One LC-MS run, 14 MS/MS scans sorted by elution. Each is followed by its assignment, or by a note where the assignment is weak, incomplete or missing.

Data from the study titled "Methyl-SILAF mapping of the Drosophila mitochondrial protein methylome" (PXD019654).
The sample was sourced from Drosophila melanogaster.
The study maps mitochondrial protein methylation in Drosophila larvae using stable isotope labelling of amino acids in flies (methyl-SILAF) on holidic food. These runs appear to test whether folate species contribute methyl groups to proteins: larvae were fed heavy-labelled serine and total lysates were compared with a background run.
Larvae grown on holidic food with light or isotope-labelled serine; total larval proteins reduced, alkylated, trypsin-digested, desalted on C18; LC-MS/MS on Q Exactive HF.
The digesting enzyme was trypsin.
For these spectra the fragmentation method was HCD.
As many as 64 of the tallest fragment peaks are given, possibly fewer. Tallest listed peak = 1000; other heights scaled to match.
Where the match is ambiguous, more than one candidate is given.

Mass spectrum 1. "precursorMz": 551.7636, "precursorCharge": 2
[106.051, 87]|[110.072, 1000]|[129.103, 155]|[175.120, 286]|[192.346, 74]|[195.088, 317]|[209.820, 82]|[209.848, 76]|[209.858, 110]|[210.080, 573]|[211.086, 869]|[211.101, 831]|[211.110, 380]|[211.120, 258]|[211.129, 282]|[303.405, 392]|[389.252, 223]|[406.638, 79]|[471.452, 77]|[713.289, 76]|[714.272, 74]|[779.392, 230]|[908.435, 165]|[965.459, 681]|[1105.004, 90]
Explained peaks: 175.120 is y1 +R; 389.252 is y3 +TL; 779.392 is y7; 908.435 is y8 +E; 965.459 is y9 +G; 195.088 is b2 +HG; 714.272 is b7; 110.072 is imm H
First choice: HGESSTDTLR
How sure: 99%
Calculated mass: 1101.5051 Da
Bond coverage: 5 of 9
From protein: SD07787p (Mipep, Q8T8Q1)
Location: 575-584
Neutral mass: 1101.513 Da

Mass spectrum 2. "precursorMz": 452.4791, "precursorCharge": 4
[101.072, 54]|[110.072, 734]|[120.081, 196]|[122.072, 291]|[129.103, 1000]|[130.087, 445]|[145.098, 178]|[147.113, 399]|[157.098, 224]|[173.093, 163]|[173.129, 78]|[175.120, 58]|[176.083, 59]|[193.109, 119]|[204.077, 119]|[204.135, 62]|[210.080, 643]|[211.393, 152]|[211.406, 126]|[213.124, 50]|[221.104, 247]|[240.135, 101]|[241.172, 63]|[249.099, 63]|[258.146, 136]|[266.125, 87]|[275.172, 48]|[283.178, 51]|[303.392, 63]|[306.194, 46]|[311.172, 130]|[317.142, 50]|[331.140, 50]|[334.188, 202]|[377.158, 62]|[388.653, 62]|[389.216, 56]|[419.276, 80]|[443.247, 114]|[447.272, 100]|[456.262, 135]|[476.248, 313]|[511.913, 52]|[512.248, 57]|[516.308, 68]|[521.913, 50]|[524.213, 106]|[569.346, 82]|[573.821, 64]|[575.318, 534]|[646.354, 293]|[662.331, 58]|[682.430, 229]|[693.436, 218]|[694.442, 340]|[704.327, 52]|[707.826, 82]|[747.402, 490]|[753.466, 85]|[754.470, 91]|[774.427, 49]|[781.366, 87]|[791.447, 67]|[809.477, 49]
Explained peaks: 147.113 is y1 +K; 516.308 is y8++; 573.821 is y9++ +D; 266.125 is b2 +HQ; 524.213 is b4 +EE; 331.140 is b5++ +H; 388.653 is b6++ +D; 707.826 is b11++; 781.366 is b12++ +F; 129.103 is y1-H2O; 130.087 is y1-NH3; 443.247 is y7-H2O++; 249.099 is b2-NH3; 377.158 is b3-H2O; 101.072 is imm Q; 110.072 is imm H; 120.081 is imm F
First choice: HQEEHDKPRQEFVK
How sure: 99%
Calculated mass: 1805.8809 Da
Bond coverage: 7 of 13
From protein: Levy, isoform A (levy, Q9W1N3)
Location: 61-74
Neutral mass: 1805.887 Da

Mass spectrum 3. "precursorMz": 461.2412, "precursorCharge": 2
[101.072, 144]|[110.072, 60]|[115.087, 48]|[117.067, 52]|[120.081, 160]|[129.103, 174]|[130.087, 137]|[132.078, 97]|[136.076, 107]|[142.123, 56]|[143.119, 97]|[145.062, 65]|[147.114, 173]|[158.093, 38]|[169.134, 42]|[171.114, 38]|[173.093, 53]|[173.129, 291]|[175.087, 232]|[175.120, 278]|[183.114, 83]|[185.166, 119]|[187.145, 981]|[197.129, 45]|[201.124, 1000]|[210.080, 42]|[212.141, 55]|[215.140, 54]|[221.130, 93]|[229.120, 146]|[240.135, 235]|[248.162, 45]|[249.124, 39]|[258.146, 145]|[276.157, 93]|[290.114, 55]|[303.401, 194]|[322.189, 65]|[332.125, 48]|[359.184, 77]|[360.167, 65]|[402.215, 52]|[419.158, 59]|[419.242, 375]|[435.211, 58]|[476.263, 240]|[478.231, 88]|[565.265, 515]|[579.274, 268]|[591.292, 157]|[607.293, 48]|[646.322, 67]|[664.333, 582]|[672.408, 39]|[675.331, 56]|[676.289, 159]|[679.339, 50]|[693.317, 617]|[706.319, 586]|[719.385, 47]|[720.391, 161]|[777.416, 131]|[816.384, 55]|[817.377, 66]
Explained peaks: 147.114 is y1 +K; 276.157 is y2 +E; 664.333 is y5 +MEK; 258.146 is b2 +KE; 646.322 is b5 +MEK; 129.103 is y1-H2O; 130.087 is y1-NH3; 240.135 is b2-H2O
First choice: KEMEKEK
How sure: 30%
Could also be: something else, probability 70%
Neutral mass: 920.468 Da

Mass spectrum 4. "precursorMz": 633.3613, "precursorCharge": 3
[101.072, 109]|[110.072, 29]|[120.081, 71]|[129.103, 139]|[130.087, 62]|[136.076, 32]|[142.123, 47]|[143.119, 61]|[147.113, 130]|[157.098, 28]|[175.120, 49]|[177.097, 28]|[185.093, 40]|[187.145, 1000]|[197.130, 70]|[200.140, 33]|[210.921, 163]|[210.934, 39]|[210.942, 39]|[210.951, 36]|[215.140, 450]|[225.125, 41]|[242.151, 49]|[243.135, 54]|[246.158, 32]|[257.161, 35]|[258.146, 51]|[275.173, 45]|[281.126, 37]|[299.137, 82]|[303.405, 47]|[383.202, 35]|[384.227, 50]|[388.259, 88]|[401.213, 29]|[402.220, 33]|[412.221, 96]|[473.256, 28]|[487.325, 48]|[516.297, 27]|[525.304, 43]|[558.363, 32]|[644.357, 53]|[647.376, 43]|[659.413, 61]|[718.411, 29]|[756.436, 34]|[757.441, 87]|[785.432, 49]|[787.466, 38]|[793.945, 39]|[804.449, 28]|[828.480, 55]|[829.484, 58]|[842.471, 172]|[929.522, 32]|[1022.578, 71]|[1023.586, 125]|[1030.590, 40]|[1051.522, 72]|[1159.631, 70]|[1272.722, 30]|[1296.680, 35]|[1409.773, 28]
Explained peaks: 147.113 is y1 +K; 275.173 is y2 +Q; 388.259 is y3 +L; 487.325 is y4 +V; 558.363 is y5 +A; 659.413 is y6 +T; 787.466 is y7 +Q; 1030.590 is y9 +DK; 1159.631 is y10 +E; 1272.722 is y11 +L; 793.945 is y14++ +SNL; 842.471 is y15++ +P; 215.140 is b2 +TI; 129.103 is y1-H2O; 130.087 is y1-NH3; 257.161 is y2-H2O; 258.146 is y2-NH3; 785.432 is y14-NH3++; 197.130 is b2-H2O; 187.145 is a2; 157.098 is int PS-CO; 185.093 is int PS; 225.125 is int LE-H2O; 242.151 is int LQ; 243.135 is int LE; 281.126 is int PSN-H2O; 299.137 is int PSN; 412.221 is int IPSN; 525.304 is int PSNLL; 101.072 is imm Q
First choice: TIPSNLLEDKQTAVLQK
How sure: 99%
Calculated mass: 1897.0520 Da
Bond coverage: 12 of 16
From protein: RE40412p (Dmel\CG3420, Q8SYQ8)
Location: 31-47
Neutral mass: 1897.062 Da

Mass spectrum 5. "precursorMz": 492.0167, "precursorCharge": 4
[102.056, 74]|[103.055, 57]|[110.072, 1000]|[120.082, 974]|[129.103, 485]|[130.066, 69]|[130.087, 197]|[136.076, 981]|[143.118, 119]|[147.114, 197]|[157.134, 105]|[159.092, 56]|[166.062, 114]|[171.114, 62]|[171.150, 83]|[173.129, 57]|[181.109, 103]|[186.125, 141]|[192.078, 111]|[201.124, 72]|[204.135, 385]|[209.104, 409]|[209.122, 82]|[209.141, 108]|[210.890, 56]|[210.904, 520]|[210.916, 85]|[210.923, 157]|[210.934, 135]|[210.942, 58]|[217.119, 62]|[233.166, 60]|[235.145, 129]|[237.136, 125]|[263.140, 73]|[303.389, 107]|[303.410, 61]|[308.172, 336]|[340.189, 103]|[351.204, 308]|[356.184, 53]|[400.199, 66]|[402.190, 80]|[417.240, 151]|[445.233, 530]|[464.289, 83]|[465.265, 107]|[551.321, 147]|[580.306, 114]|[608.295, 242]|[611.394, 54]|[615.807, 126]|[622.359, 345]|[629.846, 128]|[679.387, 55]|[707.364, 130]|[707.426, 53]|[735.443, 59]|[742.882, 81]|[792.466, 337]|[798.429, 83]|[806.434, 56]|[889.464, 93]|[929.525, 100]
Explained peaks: 147.114 is y1 +K; 204.135 is y2 +G; 351.204 is y3 +F; 464.289 is y4 +L; 551.321 is y5 +S; 622.359 is y6 +A; 735.443 is y7 +I; 792.466 is y8 +G; 929.525 is y9 +H; 465.265 is y9++; 580.306 is y11++ +TE; 629.846 is y12++ +V; 679.387 is y13++ +V; 209.104 is b2 +AH; 308.172 is b3 +V; 445.233 is b4 +H; 608.295 is b5 +Y; 707.364 is b6 +V; 806.434 is b7 +V; 615.807 is b11++; 129.103 is y1-H2O; 130.087 is y1-NH3; 186.125 is y2-H2O; 889.464 is b8-H2O; 181.109 is a2; 417.240 is a4; 143.118 is int GI-CO; 171.114 is int GI; 173.129 is int VT-CO; 201.124 is int VT; 209.141 is int HV-CO; 235.145 is int YV-CO; 237.136 is int HV; 263.140 is int YV; 400.199 is int VHY; 102.056 is imm E; 110.072 is imm H; 120.082 is imm F; 136.076 is imm Y
First choice: AHVHYVVTEHGIASLFGK
How sure: 99%
Calculated mass: 1964.0268 Da
Bond coverage: 15 of 17
From protein: GM14349p (anon-WO0153538.36, Q9VAC1)
Location: 424-441
Neutral mass: 1964.038 Da

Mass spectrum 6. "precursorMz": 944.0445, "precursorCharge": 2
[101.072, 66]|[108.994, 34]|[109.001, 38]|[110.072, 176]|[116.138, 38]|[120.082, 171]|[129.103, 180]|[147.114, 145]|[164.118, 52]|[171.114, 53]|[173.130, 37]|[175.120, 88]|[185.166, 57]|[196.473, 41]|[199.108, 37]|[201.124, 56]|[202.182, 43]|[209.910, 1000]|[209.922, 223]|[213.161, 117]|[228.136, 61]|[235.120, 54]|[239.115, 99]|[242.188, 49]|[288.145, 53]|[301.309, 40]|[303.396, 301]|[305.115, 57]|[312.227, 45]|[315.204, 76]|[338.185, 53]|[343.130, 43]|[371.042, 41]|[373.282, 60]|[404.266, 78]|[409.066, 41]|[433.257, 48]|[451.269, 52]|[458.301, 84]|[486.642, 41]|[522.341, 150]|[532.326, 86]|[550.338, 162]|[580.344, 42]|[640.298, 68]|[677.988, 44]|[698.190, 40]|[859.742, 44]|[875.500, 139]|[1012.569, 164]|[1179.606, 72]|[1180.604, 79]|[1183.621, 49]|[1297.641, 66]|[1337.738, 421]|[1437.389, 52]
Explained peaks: 147.114 is y1 +K; 373.282 is y3 +LL; 1012.569 is y9; 1337.738 is y12 +PEV; 213.161 is b2 +VL; 312.227 is b3 +V; 550.338 is b5 +TH; 875.500 is b8 +PEV; 129.103 is y1-H2O; 242.188 is y2-H2O; 532.326 is b5-H2O; 185.166 is a2; 522.341 is a5; 338.185 is int VTH; 451.269 is int LVTH; 640.298 is int PQEGID; 101.072 is imm Q; 110.072 is imm H
First choice: VLVTHPEVPQEGIDLLK
How sure: 90%
Calculated mass: 1886.0513 Da
Bond coverage: 6 of 16
Neutral mass: 1886.074 Da

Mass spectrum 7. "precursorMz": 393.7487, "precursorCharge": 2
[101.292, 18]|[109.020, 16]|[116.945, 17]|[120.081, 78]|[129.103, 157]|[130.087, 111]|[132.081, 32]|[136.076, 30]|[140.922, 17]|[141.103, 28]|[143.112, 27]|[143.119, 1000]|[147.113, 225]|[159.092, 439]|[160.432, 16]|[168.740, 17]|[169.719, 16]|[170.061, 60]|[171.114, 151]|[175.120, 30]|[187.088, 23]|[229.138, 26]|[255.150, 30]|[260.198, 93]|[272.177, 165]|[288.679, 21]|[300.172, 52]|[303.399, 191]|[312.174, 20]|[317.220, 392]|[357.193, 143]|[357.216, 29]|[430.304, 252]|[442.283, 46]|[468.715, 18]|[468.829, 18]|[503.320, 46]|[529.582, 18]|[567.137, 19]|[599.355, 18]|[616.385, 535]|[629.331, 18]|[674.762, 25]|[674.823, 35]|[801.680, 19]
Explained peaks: 147.113 is y1 +K; 260.198 is y2 +L; 317.220 is y3 +G; 430.304 is y4 +I; 616.385 is y5 +W; 171.114 is b2 +GL; 357.193 is b3 +W; 129.103 is y1-H2O; 130.087 is y1-NH3; 599.355 is y5-NH3; 143.119 is a2; 272.177 is int LW-CO; 300.172 is int LW; 159.092 is imm W
First choice: GLWIGLK
How sure: 98%
Calculated mass: 785.4800 Da
Bond coverage: 5 of 6
Neutral mass: 785.483 Da

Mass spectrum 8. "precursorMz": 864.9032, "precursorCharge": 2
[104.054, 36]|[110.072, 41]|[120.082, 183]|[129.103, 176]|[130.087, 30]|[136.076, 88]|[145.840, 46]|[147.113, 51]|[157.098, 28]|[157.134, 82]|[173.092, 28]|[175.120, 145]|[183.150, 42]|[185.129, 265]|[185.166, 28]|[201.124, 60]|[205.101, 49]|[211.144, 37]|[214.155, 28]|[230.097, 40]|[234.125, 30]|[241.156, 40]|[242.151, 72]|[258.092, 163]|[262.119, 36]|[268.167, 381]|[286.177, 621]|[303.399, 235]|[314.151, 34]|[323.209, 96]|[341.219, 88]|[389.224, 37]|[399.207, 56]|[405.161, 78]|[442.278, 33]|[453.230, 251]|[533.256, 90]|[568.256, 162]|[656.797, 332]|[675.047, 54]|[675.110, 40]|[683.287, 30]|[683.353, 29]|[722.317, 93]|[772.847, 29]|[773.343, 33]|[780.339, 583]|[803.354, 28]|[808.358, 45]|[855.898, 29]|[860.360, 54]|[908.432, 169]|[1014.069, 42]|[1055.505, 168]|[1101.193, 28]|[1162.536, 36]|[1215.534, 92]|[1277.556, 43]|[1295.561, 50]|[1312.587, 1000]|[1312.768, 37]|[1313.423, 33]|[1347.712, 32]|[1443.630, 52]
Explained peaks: 175.120 is y1 +R; 453.230 is y3 +FM; 568.256 is y4 +D; 683.287 is y5 +D; 780.339 is y6 +P; 908.432 is y7 +K; 1055.505 is y8 +F; 1215.534 is y9 +C[Carbamidomethyl]; 1312.587 is y10 +P; 656.797 is y10++; 1443.630 is y11 +M; 722.317 is y11++; 772.847 is y12++ +T; 808.358 is y13++ +A; 185.129 is b2 +LA; 286.177 is b3 +T; 1295.561 is y10-NH3; 268.167 is b3-H2O; 399.207 is b4-H2O; 803.354 is b7-H2O; 157.134 is a2; 855.898 is parent-H2O++; 173.092 is int AT; 230.097 is int PC[Carbamidomethyl]-CO; 258.092 is int PC[Carbamidomethyl]; 405.161 is int PC[Carbamidomethyl]F; 533.256 is int PC[Carbamidomethyl]FK; 104.054 is imm M; 120.082 is imm F; 773.343 is y12++ iso1
First choice: LATMPC[Carbamidomethyl]FKPDDFMR
How sure: 99%
Calculated mass: 1727.7834 Da
Bond coverage: 12 of 13
From protein: Luciferin 4-monooxygenase (pdgy, Q9VXZ8)
Location: 316-329
Neutral mass: 1727.792 Da

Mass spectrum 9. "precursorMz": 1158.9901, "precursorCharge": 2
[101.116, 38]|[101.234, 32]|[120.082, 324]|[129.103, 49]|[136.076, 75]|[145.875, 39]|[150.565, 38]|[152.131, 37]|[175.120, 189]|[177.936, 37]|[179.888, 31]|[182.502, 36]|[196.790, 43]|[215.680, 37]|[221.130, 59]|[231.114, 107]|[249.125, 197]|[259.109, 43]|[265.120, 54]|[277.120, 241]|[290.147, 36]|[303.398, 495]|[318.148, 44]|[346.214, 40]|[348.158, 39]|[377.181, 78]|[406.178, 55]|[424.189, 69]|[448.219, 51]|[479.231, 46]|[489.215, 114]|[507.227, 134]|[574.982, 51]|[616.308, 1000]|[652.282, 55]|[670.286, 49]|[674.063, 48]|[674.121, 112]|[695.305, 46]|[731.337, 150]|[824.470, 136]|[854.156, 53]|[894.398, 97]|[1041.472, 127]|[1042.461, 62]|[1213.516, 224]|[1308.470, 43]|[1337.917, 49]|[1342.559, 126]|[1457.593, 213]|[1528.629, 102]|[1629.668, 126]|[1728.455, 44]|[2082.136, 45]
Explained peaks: 175.120 is y1 +R; 290.147 is y2 +D; 377.181 is y3 +S; 448.219 is y4 +A; 616.308 is y6 +PA; 731.337 is y7 +D; 894.398 is y8 +Y; 1041.472 is y9 +F; 1213.516 is y11 +GD; 1342.559 is y12 +E; 1457.593 is y13 +D; 1528.629 is y14 +A; 1629.668 is y15 +T; 277.120 is b2 +EF; 424.189 is b3 +F; 259.109 is b2-H2O; 406.178 is b3-H2O; 507.227 is b4-H2O; 670.286 is b5-H2O; 249.125 is a2; 265.120 is int TY; 120.082 is imm F; 136.076 is imm Y
First choice: EFFTYTADEGDFYDPAASDR
How sure: 99%
Calculated mass: 2315.9495 Da
Bond coverage: 15 of 19
From protein: RT03118p (TwdlJ, Q9VBD6)
Location: 90-109
Neutral mass: 2315.966 Da

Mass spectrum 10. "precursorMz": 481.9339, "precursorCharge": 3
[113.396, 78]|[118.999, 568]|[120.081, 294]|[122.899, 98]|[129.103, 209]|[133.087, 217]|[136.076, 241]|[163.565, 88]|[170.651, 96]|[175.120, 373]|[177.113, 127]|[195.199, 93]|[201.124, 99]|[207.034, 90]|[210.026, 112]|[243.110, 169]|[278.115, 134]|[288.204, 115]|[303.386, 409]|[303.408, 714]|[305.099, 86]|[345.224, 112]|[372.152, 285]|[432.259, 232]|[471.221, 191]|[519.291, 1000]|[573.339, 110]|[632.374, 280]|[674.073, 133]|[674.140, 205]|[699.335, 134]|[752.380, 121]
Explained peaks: 175.120 is y1 +R; 345.224 is y3 +AV; 432.259 is y4 +S; 519.291 is y5 +S; 632.374 is y6 +I; 243.110 is b2 +NQ; 372.152 is b3 +E; 471.221 is b4 +V; 699.335 is b6 +VE
First choice: NQEVVELISSAVR
How sure: 99%
Calculated mass: 1442.7729 Da
Bond coverage: 9 of 12
From protein: Decaprenyl diphosphate synthase subunit 2, isoform A (Pdss2, Q9VP87)
Location: 228-240
Neutral mass: 1442.780 Da

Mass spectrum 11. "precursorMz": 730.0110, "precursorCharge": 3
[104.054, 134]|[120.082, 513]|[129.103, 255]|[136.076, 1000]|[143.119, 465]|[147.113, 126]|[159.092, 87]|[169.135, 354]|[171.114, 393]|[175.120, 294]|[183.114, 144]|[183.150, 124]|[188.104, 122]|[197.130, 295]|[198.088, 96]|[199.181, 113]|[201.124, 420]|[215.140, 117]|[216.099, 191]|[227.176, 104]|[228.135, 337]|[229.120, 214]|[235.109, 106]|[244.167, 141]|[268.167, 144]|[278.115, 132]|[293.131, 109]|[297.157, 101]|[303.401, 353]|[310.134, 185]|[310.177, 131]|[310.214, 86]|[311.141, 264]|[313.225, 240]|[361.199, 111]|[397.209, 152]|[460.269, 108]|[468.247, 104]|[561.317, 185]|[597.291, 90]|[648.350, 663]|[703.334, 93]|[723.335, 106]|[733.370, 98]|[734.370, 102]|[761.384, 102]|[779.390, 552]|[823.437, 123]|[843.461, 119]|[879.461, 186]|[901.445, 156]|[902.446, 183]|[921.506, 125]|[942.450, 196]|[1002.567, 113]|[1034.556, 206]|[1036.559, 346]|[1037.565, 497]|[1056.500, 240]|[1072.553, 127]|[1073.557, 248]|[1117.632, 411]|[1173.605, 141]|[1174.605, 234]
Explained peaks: 175.120 is y1 +R; 361.199 is y2 +W; 460.269 is y3 +V; 561.317 is y4 +T; 648.350 is y5 +S; 779.390 is y6 +M; 942.450 is y7 +Y; 1056.500 is y8 +N; 229.120 is b2 +EV; 761.384 is y6-H2O; 201.124 is a2; 268.167 is int PVA; 397.209 is int PVAE; 468.247 is int PVAEA; 597.291 is int PVAEAE; 104.054 is imm M; 136.076 is imm Y; 159.092 is imm W
First choice: EVPVAEAEGSYNYMSTVWR
How sure: 98%
Calculated mass: 2186.9943 Da
Bond coverage: 9 of 18
From protein: Leucine-rich PPR motif-containing protein, mitochondrial (bsf, Q9VJ86)
Location: 776-794
Neutral mass: 2187.011 Da

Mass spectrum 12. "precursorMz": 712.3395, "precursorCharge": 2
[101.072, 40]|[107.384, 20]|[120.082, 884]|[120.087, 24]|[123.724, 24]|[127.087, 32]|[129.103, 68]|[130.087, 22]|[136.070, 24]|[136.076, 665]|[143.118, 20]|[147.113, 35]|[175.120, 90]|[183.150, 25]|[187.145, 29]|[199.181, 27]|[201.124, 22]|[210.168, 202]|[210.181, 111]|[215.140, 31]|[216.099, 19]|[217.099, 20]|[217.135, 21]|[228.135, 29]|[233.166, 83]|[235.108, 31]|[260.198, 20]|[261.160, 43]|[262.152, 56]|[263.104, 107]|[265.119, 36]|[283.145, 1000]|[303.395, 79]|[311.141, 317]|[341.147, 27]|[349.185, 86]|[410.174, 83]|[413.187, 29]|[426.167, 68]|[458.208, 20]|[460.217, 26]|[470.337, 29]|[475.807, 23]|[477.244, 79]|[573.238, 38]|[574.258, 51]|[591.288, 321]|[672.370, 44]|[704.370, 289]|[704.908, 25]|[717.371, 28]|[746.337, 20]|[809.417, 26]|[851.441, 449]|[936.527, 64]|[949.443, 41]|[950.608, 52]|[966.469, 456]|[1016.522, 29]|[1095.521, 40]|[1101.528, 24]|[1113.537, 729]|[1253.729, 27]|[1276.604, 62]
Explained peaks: 175.120 is y1 +R; 262.152 is y2 +S; 349.185 is y3 +S; 477.244 is y4 +Q; 591.288 is y5 +N; 704.370 is y6 +L; 851.441 is y7 +F; 966.469 is y8 +D; 1113.537 is y9 +F; 1276.604 is y10 +Y; 311.141 is b2 +FY; 458.208 is b3 +F; 573.238 is b4 +D; 460.217 is y4-NH3; 574.258 is y5-NH3; 949.443 is y8-NH3; 1095.521 is y9-H2O; 283.145 is a2; 216.099 is int QS; 228.135 is int LN; 233.166 is int FL-CO; 235.108 is int FD-CO; 261.160 is int FL; 263.104 is int FD; 410.174 is int FDF; 426.167 is int YFD; 101.072 is imm Q; 120.082 is imm F; 136.076 is imm Y
First choice: FYFDFLNQSSR
How sure: 99%
Calculated mass: 1422.6568 Da
Bond coverage: 10 of 10
From protein: GH16740p (GstT4, Q8MRM0)
Location: 7-17
Neutral mass: 1422.664 Da

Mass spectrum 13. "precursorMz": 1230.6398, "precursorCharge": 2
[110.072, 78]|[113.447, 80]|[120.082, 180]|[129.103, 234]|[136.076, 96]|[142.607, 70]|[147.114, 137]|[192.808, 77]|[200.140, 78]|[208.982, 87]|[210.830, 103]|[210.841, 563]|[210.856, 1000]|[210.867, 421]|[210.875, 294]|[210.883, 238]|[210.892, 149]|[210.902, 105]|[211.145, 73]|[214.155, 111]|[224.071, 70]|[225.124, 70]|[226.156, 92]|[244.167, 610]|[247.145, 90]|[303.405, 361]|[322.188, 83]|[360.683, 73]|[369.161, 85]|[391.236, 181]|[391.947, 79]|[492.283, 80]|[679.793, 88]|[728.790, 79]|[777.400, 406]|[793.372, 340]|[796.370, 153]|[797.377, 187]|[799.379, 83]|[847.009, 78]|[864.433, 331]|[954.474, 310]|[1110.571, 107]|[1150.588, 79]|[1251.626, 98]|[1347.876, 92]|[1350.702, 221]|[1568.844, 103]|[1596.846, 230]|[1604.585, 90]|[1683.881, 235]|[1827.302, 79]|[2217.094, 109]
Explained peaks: 147.114 is y1 +K; 244.167 is y2 +P; 391.236 is y3 +F; 492.283 is y4 +T; 777.400 is y7 +PGM; 864.433 is y8 +S; 1110.571 is y10 +FV; 954.474 is b8; 1150.588 is b10 +PV; 1350.702 is b12 +TV; 1596.846 is b14 +FV; 1683.881 is b15 +S; 2217.094 is b20; 129.103 is y1-H2O; 226.156 is y2-H2O; 1568.844 is a14; 120.082 is imm F; 136.076 is imm Y
First choice: AAYLTYRDPVTVFVSPGMTFPK
How sure: 90%
Calculated mass: 2459.2559 Da
Bond coverage: 9 of 21
Neutral mass: 2459.265 Da

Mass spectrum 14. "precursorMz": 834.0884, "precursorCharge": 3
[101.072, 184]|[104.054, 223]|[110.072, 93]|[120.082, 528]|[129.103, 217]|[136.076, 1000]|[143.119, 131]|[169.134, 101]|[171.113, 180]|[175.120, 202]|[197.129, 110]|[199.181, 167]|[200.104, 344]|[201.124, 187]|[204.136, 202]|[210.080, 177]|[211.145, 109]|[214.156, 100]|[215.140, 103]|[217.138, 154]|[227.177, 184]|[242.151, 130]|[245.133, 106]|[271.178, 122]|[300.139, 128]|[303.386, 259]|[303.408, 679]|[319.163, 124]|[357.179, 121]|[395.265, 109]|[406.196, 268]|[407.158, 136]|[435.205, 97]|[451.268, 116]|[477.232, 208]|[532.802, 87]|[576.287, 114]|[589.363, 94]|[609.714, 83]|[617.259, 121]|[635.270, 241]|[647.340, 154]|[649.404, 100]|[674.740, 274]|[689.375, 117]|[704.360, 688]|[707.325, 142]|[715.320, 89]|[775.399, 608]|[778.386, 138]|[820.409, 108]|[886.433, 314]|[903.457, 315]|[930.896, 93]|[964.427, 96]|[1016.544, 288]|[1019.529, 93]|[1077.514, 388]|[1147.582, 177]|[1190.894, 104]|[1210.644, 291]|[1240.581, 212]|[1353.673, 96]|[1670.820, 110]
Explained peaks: 204.136 is y2 +GK; 319.163 is y3 +D; 406.196 is y4 +S; 477.232 is y5 +A; 647.340 is y7 +GL; 704.360 is y8 +G; 775.399 is y9 +A; 903.457 is y10 +Q; 1016.544 is y11 +I; 1147.582 is y12 +M; 227.177 is b2 +LL; 778.386 is b6; 1077.514 is b9 +PMA; 1240.581 is b10 +Y; 1353.673 is b11 +L; 129.103 is y1-H2O; 886.433 is y10-NH3; 199.181 is a2; 143.119 is int GL-CO; 169.134 is int VP-CO; 171.113 is int GL; 197.129 is int VP; 200.104 is int QA; 214.156 is int IQ-CO; 217.138 is int LM-CO; 242.151 is int IQ; 245.133 is int LM; 300.139 is int PMA; 576.287 is int PMAYL; 707.325 is int PMAYLM; 101.072 is imm Q; 104.054 is imm M; 136.076 is imm Y
First choice: LLYEC[Carbamidomethyl]VPMAYLMIQAGGLASDGK
How sure: 99%
Calculated mass: 2499.2212 Da
Bond coverage: 14 of 22
From protein: Fructose-1,6-bisphosphatase isozyme 2 (Fbp, A0A0U1RVK6)
Location: 288-310
Neutral mass: 2499.243 Da